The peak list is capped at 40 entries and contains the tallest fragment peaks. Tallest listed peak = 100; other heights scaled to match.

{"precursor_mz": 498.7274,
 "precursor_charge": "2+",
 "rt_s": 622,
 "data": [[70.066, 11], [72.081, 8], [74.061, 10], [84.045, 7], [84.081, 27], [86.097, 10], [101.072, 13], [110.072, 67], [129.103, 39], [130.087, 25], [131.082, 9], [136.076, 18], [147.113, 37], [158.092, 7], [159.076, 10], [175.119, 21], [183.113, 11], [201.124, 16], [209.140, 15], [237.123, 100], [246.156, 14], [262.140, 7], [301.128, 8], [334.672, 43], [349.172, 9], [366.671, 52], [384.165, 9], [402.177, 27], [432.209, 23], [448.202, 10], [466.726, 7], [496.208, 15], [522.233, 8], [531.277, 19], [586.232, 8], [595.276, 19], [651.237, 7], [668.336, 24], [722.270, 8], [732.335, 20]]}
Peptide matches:
1) TYHVM[Oxidation]SDK (0.99)
Modifications: oxidation on M5; Theoretical neutral mass: 995.4382 Da; Intensity explained: 78%; Bond coverage: 7 of 7; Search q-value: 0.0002; Source protein: IgGFc_binding domain-containing protein (C12D12.1, H2KYQ3); Residues: 214-221; Order not fixed by the main ion series: none
Peaks accounted for:
  72.081 Imm-V
  74.061 a1
  84.081 Imm-K-NH3
  110.072 Imm-H
  129.103 y1-H2O
  130.087 y1-NH3
  136.076 Imm-Y
  147.113 y1
  237.123 a2
  262.140 y2
  301.128 YH internal
  334.672 y6-CH4SO++
  349.172 y3
  366.671 y6++
  384.165 b3-H2O
  402.177 b3
  432.209 y4-CH4SO
  448.202 y7++
  466.726 prec-CH4SO++
  496.208 y4
  531.277 y5-CH4SO
  595.276 y5
  668.336 y6-CH4SO
  732.335 y6

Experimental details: Organisms in this study: Caenorhabditis elegans and Homo sapiens. The proteins had been digested by trypsin. Acquisition: HCD on Q Exactive HF.